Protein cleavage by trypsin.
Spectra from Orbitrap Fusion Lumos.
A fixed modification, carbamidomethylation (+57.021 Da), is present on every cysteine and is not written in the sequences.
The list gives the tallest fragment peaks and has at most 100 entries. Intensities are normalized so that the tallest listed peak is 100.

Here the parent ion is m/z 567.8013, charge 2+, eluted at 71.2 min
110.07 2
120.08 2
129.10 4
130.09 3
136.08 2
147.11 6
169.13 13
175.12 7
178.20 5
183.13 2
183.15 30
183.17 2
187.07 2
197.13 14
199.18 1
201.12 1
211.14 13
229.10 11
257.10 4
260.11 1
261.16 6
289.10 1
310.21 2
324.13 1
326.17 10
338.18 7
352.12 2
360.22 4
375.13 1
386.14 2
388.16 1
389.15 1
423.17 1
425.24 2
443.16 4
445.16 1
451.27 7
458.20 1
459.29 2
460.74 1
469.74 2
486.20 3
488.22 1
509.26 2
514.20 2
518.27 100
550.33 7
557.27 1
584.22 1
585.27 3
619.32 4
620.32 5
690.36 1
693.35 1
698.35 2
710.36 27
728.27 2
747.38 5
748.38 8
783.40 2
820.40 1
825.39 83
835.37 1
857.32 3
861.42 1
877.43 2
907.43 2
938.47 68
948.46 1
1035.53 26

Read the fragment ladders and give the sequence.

With m/z 567.8013 and charge 2+, the precursor has a neutral mass of 1133.588 Da.

y ladder from the C-terminus, baseline water + proton = 19.018:
y1 175.12: +156.10 = R
y2 338.18: +163.06 = Y
y3 451.27: +113.09 = L/I
y4 550.33: +99.06 = V
y5 710.36: +160.03 = C(+57.02)
y6 825.39: +115.03 = D
y7 938.47: +113.08 = L/I
y8 1035.53: +97.06 = P
The whole peptide (MH+) lies 99.07 above the last y ion, matching V

b series from the N-terminal end, starting value H+ (1.007):
b2 197.13: +196.12 = a gap that fits P + V (order open)
b3 310.21: +113.08 = L/I
b4 425.24: +115.03 = D
b5 585.27: +160.03 = C(+57.02)

Result: VPLDCVLYR, 1133.590 Da (calculated). Caveat: nothing in these steps tells L from I.

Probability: 99%
Peak identities: 136.08 [immonium Y]; 169.13 [a2]; 175.12 [y1]; 183.15 [internal PL-CO]; 197.13 [b2]; 211.14 [internal PL]; 260.11 [internal CV]; 310.21 [b3]; 326.17 [internal PLD]; 338.18 [y2]; 375.13 [internal DCV]; 425.24 [b4]; 451.27 [y3]; 460.74 [y7-H2O++]; 469.74 [y7++]; 486.20 [internal PLDC]; 509.26 [y8-H2O++]; 518.27 [y8++]; 550.33 [y4]; 585.27 [b5]; 698.35 [internal PLDCVL]; 710.36 [y5]; 825.39 [y6]; 938.47 [y7]; 1035.53 [y8]